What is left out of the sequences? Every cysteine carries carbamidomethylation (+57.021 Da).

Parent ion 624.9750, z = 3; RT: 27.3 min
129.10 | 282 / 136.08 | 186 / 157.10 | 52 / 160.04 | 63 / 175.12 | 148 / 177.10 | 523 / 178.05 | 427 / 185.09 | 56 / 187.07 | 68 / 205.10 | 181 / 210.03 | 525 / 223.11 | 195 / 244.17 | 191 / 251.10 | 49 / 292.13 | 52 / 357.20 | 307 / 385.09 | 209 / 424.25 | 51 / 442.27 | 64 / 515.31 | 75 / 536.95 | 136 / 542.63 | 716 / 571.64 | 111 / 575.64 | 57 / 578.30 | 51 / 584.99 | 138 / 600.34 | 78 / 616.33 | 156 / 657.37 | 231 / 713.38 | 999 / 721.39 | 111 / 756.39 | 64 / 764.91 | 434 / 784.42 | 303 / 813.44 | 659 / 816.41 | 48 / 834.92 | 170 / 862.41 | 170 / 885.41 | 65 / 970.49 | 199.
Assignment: GFSAKPNNSGEAPSSPTPK
Assignment confidence: secure
Error: +1.0 ppm
Source protein: DNA ligase 3 (LIG3, P49916)
Species: Homo sapiens
Neutral mass: 1871.903 Da
Residues the ladder does not order: G1-F2, A4-N8, G10-E11, P16-T17, P18-K19
Peak annotations:
m/z 713.38: y7
m/z 177.10: a2
m/z 357.20: y7(2+)
m/z 784.42: y8
m/z 129.10: y1-18
m/z 970.49: y10
m/z 244.17: y2
m/z 205.10: b2
m/z 834.92: y17(2+)
m/z 616.33: y6
m/z 442.27: y4
m/z 292.13: b3
m/z 424.25: y4-18
m/z 816.41: b8

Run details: The material is from Homo sapiens. Recorded for this sample: treatment: SP1 motif DNA; method: label-free; reduction/alkylation: DTT and iodoacetamide. Fragmentation mode: HCD.